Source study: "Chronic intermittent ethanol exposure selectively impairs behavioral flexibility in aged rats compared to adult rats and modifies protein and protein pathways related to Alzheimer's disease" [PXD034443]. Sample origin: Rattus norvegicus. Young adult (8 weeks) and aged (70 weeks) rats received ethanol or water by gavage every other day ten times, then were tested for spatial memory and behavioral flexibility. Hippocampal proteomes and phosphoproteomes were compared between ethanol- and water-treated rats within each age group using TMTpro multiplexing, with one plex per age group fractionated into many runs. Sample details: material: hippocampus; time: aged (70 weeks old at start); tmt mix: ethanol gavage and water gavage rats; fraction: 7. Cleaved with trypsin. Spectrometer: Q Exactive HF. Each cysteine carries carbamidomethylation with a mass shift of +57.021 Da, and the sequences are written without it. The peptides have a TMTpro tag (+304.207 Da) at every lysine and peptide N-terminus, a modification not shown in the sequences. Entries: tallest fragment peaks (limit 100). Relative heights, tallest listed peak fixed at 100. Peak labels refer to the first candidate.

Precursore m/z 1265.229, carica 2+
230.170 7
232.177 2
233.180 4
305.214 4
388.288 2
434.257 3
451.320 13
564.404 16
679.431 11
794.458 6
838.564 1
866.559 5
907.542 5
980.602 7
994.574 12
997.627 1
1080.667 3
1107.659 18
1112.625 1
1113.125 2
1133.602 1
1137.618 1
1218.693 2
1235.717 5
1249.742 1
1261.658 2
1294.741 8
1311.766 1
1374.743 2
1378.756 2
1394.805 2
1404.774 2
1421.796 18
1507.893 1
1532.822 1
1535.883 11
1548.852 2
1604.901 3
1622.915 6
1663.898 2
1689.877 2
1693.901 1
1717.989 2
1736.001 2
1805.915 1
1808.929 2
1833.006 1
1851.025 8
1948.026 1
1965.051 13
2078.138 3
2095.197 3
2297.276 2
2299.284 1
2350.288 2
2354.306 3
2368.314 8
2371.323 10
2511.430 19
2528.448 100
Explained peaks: y1+ at 451.32 | y2+ at 564.40 | y3+ at 679.43 | y4+ at 794.46 | y5+ at 907.54 | y6+ at 994.57 | y7+ at 1107.66 | y8+ at 1235.72 | y9+ at 1421.80 | y11+ at 1663.90 | b1+ at 434.26 | b2+ at 866.56 | b3+ at 980.60 | b5+ at 1294.74 | b7+ at 1535.88 | b8+ at 1622.92 | b9+ at 1736.00 | b10+ at 1851.03 | y8-NH3+ at 1218.69 | y10-NH3+ at 1532.82 | b8-H2O+ at 1604.90 | b9-H2O+ at 1717.99 | b10-H2O+ at 1833.01 | b11-H2O+ at 1948.03 | a2+ at 838.56 | a7+ at 1507.89 | cleaved tag at 305.21
Candidates, best first:
1) EKNQWQLSLDDLK (0.99)
Mods: only the fixed ones; Chemical formula: C95[13C]21H188N22[15N]6O33; Calculated mass: 2528.4420 Da; Matched intensity: 46%; Bond coverage: 12 of 12; Protein: 2',3'-cyclic-nucleotide 3'-phosphodiesterase (Cnp, P13233); Species: Rattus norvegicus